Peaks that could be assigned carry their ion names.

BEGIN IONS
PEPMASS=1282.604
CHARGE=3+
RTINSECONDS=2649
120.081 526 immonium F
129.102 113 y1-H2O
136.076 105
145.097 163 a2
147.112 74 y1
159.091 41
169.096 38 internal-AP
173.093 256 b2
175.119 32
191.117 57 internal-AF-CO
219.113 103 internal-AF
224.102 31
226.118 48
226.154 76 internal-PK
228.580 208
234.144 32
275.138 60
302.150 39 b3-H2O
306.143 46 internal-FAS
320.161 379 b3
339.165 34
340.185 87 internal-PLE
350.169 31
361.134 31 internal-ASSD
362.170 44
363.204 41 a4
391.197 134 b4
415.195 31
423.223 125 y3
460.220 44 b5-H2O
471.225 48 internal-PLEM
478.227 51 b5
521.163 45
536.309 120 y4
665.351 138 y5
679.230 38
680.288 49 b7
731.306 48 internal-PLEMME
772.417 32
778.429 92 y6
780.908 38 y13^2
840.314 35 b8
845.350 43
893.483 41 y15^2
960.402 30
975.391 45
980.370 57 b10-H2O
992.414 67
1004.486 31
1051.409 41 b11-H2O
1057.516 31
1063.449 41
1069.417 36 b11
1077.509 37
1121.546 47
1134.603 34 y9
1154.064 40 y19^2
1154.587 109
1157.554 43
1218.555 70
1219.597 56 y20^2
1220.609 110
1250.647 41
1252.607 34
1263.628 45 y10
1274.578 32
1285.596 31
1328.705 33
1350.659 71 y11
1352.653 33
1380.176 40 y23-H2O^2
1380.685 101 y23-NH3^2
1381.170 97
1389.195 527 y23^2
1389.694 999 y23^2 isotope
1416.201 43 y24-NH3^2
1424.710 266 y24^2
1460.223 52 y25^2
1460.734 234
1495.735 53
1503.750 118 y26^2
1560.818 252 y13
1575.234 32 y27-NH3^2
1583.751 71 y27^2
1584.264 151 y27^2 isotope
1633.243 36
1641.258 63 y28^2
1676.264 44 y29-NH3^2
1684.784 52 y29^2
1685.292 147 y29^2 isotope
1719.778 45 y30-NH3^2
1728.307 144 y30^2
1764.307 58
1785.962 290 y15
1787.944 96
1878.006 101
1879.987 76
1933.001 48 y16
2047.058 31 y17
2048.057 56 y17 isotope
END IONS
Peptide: TAFASSDC(cam)SAAPLEMMENFPKPLSENELLELFEK (0.99)
Theoretical neutral mass: 3844.7886 Da
Explained intensity: 74%
Backbone bonds with an ion: 24 of 33
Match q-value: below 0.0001
Protein: Protein diaphanous homolog 3 (DIAPH3, Q9NSV4)
Residues: 95-128
Species: Homo sapiens
Precursor neutral mass: 3844.790 Da

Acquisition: The sample material stems from Homo sapiens. Recorded for this sample: material: stress granule immunoprecipitate; genotype: FUS P525L; treatment: anti-GFP pull-down (GFP-G3BP1); stress: sodium arsenite 0.5 mM. Proteolysis: trypsin. Instrument = Orbitrap Exploris 480; fragmentation = HCD.